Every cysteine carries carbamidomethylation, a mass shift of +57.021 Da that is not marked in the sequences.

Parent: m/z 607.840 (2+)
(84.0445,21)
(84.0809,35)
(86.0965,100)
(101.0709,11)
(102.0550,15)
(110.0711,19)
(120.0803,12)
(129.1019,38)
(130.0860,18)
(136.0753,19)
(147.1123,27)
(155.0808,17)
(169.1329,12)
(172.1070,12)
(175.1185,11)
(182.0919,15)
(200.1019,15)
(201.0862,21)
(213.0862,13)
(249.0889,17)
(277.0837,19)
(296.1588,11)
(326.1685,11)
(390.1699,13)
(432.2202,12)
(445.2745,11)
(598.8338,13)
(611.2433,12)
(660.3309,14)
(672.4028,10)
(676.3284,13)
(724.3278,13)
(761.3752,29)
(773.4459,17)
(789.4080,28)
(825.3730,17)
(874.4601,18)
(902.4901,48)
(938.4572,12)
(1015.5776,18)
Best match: QAIETVQANIK
Confidence: high, 99%
Competing matches: none
Elemental formula: C52H91N15O18
Calculated monoisotopic mass: 1213.6667 Da
Share of listed intensity explained: 57%
Bond coverage: 6 of 10
Species: Mytilus edulis
Measured neutral mass: 1213.665 Da
Fragment matches: 84.0445: imm E-H2O; 84.0809: imm K-NH3; 86.0965: imm L/I; 101.0709: a1; 102.0550: imm E; 129.1019: y1-H2O; 130.0860: y1-NH3; 147.1123: y1; 172.1070: a2; 182.0919: b2-H2O; 200.1019: b2; 296.1588: b3-NH3; 445.2745: y4; 598.8338: p-H2O(2+); 672.4028: y6; 773.4459: y7; 902.4901: y8; 938.4572: b9-NH3; 1015.5776: y9

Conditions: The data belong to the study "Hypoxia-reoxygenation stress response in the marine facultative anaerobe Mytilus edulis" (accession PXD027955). The sample material stems from Mytilus edulis. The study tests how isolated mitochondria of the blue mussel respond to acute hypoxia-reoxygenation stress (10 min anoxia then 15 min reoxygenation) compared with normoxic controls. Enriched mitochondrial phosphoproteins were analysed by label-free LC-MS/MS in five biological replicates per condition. The protein sample was treated with trypsin for digestion. Data were collected on Q Exactive.